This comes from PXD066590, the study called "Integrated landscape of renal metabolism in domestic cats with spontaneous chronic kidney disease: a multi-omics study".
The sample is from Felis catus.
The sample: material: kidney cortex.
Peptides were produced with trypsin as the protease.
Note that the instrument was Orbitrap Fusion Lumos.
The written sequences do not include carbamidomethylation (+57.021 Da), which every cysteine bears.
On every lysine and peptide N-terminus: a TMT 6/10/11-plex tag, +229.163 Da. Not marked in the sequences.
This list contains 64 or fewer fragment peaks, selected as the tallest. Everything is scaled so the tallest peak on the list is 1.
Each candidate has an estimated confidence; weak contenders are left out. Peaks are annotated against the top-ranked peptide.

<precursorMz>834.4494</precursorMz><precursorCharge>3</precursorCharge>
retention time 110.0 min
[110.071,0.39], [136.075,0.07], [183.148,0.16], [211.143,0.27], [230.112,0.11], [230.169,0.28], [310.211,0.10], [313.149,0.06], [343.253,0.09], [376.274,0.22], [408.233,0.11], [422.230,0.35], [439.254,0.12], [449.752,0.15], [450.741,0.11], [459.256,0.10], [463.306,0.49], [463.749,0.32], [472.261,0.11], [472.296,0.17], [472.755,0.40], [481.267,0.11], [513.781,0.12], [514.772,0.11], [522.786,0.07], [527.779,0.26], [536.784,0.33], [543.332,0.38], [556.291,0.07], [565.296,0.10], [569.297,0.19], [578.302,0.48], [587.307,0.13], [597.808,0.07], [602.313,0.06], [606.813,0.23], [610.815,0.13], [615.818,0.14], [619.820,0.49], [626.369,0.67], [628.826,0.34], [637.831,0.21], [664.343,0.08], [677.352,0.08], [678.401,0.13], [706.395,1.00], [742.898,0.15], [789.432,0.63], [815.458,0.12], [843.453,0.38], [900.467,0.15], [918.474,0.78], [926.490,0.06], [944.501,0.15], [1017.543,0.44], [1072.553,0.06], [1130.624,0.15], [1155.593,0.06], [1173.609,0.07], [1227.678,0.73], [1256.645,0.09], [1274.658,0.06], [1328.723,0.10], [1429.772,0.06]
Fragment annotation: 110.071 imm H; 136.075 imm Y; 183.148 PL-CO internal; 211.143 PL internal; 230.112 TQ internal; 230.169 intact tag; 310.211 PLV internal; 343.253 b1; 376.274 y1; 422.230 b5^2; 439.254 PLVE internal; 463.306 y2; 463.749 b6-H2O^2; 472.296 b2; 472.755 b6^2; 527.779 b7-H2O^2; 536.784 b7^2; 543.332 b3; 578.302 b8-H2O^2; 587.307 b8^2; 602.313 PLVEY internal; 626.369 y3; 628.826 b9-H2O^2; 637.831 b9^2; 677.352 b10-H2O^2; 678.401 a4; 706.395 b4; 742.898 b11^2; 789.432 y4; 815.458 a5; 843.453 b5; 900.467 y5-H2O; 918.474 y5; 926.490 b6-H2O; 944.501 b6; 1017.543 y6; 1072.553 b7; 1130.624 y7; 1155.593 b8-H2O; 1173.609 b8; 1227.678 y8; 1256.645 b9-H2O; 1274.658 b9; 1328.723 y9; 1429.772 y10
Peptide call: LEAYHTQTTPLVEYYSK - 0.99
Matched intensity: 82%
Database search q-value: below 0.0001
Protein: Adenylate kinase 2, mitochondrial (AK2, A0ABI8AP21)
Measured neutral mass: 2500.326 Da
Order taken from the database: none